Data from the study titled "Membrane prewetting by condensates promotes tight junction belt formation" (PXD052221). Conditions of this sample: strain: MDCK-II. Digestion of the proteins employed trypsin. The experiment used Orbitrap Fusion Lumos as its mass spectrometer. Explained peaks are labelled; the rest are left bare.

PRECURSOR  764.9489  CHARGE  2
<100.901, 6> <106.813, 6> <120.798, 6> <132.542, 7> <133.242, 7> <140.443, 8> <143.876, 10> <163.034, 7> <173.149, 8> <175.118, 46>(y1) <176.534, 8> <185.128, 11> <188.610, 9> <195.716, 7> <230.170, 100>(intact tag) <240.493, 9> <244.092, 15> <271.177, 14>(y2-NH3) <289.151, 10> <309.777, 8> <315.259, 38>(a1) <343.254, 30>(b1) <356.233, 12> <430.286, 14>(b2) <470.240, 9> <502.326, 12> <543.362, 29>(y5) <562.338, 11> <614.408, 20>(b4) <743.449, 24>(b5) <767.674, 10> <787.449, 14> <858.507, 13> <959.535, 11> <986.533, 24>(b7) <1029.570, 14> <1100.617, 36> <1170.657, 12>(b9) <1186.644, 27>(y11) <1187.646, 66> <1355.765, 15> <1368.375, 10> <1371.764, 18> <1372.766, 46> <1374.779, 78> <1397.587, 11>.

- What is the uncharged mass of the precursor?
  1527.883 Da, the result of (m/z minus 1.00728) times 2.

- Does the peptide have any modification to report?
  Yes - a TMT 6/10/11-plex tag on the N-terminus.

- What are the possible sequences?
  [+229.1629]-ISALENELAALR
Chance of being right: 99%
Not ruled out: none found

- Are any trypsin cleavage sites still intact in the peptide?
  Missed sites: 0.